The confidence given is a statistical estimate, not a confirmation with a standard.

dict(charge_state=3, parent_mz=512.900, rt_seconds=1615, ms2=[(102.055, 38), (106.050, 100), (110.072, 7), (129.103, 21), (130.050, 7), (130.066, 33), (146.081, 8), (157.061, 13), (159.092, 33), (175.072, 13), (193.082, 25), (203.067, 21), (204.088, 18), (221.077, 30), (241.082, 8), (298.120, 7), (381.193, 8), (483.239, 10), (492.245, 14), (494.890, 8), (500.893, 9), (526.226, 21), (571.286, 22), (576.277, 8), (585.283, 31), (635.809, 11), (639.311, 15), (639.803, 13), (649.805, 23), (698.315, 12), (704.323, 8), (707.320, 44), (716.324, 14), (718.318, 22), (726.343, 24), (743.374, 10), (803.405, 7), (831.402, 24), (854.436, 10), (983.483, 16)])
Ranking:
1. EEERLSKEWEDS 0.90
Modifications: none
Theoretical neutral mass: 1535.6740 Da
From protein: Chromogranin-A (CHGA, P10645)
Organism: Homo sapiens
Measured neutral mass: 1535.678 Da
Assigned peaks: 102.06 (a1), 106.05 (y1), 159.09 (imm. W), 203.07 (y2-H2O), 221.08 (y2), 241.08 (b2-H2O), 492.25 (b8-H2O++), 526.23 (b4-H2O), 585.28 (b9-H2O++), 639.31 (b5-H2O), 639.80 (y10++), 649.81 (b10-H2O++), 704.32 (y11++), 707.32 (b11-H2O++), 716.32 (b11++), 726.34 (b6-H2O), 854.44 (b7-H2O), 983.48 (b8-H2O)

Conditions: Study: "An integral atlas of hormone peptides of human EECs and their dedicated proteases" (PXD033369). Organism: Homo sapiens. Sample details: genotype: wild type. Sample preparation did not include digestion with a protease. The mass spectrometer used for acquisition was Orbitrap Exploris 480.